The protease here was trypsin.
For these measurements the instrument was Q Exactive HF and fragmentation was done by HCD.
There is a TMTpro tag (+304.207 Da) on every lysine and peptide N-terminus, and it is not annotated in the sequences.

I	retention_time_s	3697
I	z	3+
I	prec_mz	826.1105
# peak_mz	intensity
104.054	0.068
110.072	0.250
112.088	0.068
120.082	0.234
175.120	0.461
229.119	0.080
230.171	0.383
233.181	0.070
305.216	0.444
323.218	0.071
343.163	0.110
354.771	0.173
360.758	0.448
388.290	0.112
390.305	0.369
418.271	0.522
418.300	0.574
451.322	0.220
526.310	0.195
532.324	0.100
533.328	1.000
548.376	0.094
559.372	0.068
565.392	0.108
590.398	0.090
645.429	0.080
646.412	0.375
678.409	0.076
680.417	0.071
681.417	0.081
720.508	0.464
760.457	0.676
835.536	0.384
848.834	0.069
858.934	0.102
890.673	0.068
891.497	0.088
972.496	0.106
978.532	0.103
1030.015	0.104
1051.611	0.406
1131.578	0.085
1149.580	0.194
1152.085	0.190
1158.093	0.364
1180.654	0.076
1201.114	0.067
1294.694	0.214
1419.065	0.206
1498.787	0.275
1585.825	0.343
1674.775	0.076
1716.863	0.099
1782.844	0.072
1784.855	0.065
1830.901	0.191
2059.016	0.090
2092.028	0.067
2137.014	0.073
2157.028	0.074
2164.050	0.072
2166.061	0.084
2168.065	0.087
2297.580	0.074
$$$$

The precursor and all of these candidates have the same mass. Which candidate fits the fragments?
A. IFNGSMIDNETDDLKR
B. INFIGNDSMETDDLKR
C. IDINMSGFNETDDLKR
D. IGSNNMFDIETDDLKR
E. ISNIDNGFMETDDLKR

The answer is C, IDINMSGFNETDDLKR.

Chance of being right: 0.99
Peaks accounted for:
104.054	imm. M
112.088	imm. R-NH3
120.082	imm. F
175.120	y1
229.119	DI internal
305.216	cleaved tag
343.163	DIN internal
360.758	y3++
390.305	a1
418.271	y4++
418.300	b1
526.310	y6++
533.328	b2
590.398	y2-NH3
646.412	b3
720.508	y3
760.457	b4
835.536	y4
858.934	y12++
891.497	b5
972.496	y14++
978.532	b6
1030.015	y15++
1051.611	y6
1180.654	y7
1294.694	y8
1498.787	y10
1585.825	y11
1716.863	y12
1830.901	y13
2059.016	y15